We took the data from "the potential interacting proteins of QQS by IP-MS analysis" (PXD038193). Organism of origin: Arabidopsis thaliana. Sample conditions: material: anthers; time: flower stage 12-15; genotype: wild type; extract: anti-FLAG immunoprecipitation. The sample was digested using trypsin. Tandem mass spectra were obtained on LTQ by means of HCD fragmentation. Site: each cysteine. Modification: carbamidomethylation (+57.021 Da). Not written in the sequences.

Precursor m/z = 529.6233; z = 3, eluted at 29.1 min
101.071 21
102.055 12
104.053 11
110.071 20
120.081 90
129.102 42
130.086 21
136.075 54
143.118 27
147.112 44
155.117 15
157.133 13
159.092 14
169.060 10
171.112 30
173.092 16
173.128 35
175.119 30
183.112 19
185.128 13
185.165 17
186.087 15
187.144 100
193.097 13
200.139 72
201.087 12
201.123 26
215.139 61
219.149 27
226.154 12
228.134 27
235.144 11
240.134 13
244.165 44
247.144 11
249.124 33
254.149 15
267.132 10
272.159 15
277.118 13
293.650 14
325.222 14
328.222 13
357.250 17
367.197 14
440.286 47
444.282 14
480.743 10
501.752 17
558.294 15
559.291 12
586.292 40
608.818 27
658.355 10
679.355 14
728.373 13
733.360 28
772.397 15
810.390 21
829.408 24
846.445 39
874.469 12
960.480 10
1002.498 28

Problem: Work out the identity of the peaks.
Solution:
147.112 y1 +K
357.250 y3 +PL
444.282 y4 +S
1002.498 y9
501.752 y9^2
558.294 y10^2 +L
608.818 y11^2 +T
658.355 y12^2 +V
171.112 b2 +LG
272.159 b3 +T
129.102 y1-H2O
130.086 y1-NH3
254.149 b3-H2O
143.118 a2
244.165 a3
110.071 H immonium
136.075 Y immonium

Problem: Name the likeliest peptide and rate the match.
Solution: LGTVTLGNSYHSPLK
Conf.: highly likely

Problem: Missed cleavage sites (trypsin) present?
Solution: Zero missed sites.

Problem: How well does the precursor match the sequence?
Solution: The theoretical value, m/z 529.6227, yields a relative error of +1.0 ppm.